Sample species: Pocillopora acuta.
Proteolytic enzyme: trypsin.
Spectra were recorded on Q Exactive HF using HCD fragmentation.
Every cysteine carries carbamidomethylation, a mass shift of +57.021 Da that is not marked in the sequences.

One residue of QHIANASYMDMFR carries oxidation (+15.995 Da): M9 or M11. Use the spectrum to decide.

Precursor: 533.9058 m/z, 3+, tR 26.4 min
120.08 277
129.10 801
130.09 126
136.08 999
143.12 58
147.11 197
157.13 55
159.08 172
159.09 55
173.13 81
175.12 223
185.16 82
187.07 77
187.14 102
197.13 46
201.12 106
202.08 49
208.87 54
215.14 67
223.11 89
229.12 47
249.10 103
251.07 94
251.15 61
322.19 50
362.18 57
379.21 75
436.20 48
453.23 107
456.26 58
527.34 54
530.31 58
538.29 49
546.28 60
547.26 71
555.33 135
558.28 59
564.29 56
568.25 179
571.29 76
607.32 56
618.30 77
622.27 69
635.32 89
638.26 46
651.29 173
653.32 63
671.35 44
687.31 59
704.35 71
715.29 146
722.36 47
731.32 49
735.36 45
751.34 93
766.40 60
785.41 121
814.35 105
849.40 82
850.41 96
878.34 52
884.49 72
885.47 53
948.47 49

The modification must be on M9, not on M11, to fit y3 at 453.23 and y4 at 568.25. M9 bears the modification, and the peptide is QHIANASYM(+15.99)DMFR.

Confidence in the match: high
Fragment ions: imm. Y at 136.08; imm. F at 120.08; y1 at 175.12; y4 at 568.25; y5-CH4SO at 651.29; y5 at 715.29; y3 at 453.23; y6-CH4SO at 814.35; b2-NH3 at 249.10; b6 at 635.32; b6-NH3 at 618.30; b3 at 379.21; b5-NH3 at 547.26; b7-H2O at 704.35; b5-H2O at 546.28; b3-NH3 at 362.18; b5 at 564.29; y6 at 878.34; y2 at 322.19; y3-NH3 at 436.20; b7 at 722.36